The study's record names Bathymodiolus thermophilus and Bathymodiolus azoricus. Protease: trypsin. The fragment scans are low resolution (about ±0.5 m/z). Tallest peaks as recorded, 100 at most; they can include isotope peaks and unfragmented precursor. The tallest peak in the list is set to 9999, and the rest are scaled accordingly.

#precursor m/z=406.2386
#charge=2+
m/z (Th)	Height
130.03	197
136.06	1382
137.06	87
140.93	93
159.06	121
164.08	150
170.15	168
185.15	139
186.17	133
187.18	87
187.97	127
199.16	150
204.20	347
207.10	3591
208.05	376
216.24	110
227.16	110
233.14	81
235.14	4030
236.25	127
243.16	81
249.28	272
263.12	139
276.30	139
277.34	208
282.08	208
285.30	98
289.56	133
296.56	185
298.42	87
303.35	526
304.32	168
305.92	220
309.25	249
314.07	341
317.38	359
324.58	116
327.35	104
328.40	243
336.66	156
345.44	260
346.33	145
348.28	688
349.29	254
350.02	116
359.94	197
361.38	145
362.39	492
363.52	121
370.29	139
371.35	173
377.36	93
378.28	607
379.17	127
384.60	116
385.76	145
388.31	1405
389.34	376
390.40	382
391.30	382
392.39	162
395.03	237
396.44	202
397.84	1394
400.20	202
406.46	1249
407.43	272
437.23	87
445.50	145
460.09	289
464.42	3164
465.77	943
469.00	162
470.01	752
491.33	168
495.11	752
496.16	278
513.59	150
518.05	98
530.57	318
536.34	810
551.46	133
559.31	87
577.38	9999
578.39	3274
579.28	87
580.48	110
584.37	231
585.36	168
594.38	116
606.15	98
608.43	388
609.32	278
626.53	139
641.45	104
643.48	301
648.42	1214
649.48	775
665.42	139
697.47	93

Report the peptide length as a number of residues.
Peptide length = 7 residues.

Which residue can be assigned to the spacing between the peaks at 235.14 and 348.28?
The residue mass of leucine or isoleucine (L/I) is 113.08, which matches the gap of 113.14.

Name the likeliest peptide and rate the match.
YAIFLGK
Match probability: 0.99

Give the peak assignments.
y2 at 204.20, a2 at 207.10, b2 at 235.14, y3 at 317.38, b3 at 348.28, y4 at 464.42, y5 at 577.38, y5 isotope at 578.39, b5 at 608.43, y6 at 648.42

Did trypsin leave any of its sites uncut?
No missed cleavages.

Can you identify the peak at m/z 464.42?
The ion y4 accounts for m/z 464.42: the last 4 residues (FLGK), charge 1+.

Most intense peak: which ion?
m/z 577.38, ion y5, the last 5 residues (IFLGK), charge 1+.

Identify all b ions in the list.
b2, b3 and b5.